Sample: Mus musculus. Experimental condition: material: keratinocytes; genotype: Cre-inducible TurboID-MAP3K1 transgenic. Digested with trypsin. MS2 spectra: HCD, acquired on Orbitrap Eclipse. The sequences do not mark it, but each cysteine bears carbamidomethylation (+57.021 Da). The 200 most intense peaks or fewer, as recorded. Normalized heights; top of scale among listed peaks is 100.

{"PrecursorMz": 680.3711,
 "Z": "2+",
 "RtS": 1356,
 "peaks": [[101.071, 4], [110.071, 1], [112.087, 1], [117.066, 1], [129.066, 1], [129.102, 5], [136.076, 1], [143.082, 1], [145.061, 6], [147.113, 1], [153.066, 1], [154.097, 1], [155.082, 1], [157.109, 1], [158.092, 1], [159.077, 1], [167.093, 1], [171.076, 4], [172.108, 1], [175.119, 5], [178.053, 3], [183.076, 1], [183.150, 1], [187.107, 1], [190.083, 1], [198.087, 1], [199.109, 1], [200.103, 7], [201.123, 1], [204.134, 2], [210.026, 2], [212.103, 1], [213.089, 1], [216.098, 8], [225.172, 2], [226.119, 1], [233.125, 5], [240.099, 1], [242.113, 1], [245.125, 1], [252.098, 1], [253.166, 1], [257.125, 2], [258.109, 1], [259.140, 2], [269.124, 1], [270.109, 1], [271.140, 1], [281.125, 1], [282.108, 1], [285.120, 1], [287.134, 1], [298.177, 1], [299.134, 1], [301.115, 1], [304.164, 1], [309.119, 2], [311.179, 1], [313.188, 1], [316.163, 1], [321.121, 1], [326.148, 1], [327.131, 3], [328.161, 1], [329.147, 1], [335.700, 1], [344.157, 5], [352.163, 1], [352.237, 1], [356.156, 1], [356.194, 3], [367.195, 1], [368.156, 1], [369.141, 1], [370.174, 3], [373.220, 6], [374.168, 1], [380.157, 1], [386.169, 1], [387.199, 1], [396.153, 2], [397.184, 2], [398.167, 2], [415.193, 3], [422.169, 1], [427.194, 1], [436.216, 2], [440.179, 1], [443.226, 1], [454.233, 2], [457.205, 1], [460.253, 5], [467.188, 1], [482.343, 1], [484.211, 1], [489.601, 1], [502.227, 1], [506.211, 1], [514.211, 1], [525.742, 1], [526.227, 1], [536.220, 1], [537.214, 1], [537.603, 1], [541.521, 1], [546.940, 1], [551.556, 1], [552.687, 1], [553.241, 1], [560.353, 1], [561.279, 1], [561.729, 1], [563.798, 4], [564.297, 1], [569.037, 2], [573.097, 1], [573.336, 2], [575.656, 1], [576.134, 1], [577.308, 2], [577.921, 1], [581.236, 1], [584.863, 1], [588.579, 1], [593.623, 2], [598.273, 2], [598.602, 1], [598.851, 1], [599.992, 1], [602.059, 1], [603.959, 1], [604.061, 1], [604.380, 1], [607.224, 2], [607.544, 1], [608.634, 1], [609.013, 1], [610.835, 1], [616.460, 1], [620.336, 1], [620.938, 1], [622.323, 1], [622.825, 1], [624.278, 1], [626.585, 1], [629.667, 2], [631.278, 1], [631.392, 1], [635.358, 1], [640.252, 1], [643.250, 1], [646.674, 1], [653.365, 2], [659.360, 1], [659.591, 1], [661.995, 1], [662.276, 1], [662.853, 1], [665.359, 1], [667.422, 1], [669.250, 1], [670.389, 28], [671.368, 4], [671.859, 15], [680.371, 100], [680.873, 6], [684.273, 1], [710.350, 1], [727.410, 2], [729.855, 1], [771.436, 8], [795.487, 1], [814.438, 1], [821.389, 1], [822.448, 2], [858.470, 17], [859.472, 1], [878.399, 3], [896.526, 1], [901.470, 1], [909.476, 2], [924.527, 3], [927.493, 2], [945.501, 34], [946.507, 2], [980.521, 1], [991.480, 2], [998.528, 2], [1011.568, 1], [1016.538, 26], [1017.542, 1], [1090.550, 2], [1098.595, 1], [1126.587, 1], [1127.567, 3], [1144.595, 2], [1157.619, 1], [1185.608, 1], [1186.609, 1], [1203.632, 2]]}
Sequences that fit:
- RLVIGGAQESSSR, very likely
PTMs: none; Matched intensity: 32%; Cleavages seen: 10 of 12; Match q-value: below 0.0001; Species: Mus musculus; Order not fixed by the main ion series: G5-A7
Peak labels:
  175.12 y1
  436.22 y4
  878.40 y9
  991.48 y10
  1090.55 y11
  1203.63 y12
  482.34 b4
  667.42 b7
  795.49 b8
  924.53 b9
  1011.57 b10
  1098.60 b11
  157.11 y1-H2O
  158.09 y1-NH3
  245.13 y2-NH3
  374.17 y7-NH3^2+
  1186.61 y12-NH3
  253.17 b2-NH3
  352.24 b3-NH3
  671.37 precursor-H2O^2+
  671.86 precursor-NH3^2+
  680.37 precursor^2+
  101.07 imm. Q
  112.09 imm. R-NH3
  680.87 precursor^2+ isotope
Another precursor seems to contribute: SGAQASSTPLSPTR (2+, m/z 680.35): b2 145.06, b3 216.10, b4 344.16, y3 373.22, b5 415.19, y4 460.25, b6 502.23, y5 573.34, y6 670.39, y7 771.44, y8 858.47, y9 945.50, y10 1016.54, y11 1144.60